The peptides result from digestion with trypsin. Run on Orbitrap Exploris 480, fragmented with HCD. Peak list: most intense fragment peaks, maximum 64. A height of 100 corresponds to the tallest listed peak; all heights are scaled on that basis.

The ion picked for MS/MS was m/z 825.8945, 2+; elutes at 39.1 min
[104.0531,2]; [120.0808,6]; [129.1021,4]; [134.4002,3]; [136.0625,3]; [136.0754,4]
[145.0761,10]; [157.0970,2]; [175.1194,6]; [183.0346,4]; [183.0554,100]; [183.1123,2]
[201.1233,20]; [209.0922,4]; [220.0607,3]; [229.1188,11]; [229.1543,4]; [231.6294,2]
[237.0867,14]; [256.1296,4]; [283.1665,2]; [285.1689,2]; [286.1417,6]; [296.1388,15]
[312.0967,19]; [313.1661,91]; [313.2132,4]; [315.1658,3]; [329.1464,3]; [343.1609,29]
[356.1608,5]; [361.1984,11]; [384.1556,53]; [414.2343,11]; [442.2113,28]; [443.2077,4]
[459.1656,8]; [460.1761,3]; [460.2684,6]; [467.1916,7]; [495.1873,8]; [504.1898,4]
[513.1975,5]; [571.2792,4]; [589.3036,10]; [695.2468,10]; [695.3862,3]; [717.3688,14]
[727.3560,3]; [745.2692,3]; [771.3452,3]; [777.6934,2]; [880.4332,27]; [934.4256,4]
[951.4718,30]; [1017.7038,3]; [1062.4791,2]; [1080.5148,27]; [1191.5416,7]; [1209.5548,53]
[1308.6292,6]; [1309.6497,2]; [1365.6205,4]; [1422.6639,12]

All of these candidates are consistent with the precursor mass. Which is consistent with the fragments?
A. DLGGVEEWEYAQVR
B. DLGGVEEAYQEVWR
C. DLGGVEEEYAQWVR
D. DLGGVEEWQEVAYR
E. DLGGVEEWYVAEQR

B fits best. b and y ion matches: 11 for A, 18 for B, 12 for C, 11 for D and 11 for E.

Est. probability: 0.99
Ion assignments: imm(Y) (136.0754), y1 (175.1194), a2 (201.1233), b2 (229.1188), b3 (286.1417), a4 (315.1658), b4 (343.1609), y2 (361.1984), y3 (460.2684), b6 (571.2792), y4 (589.3036), y5 (717.3688), b8 (771.3452), y6 (880.4332), b9 (934.4256), y7 (951.4718), b10 (1062.4791), y8 (1080.5148), y9-H2O (1191.5416), y9 (1209.5548), y10 (1308.6292), y12 (1422.6639)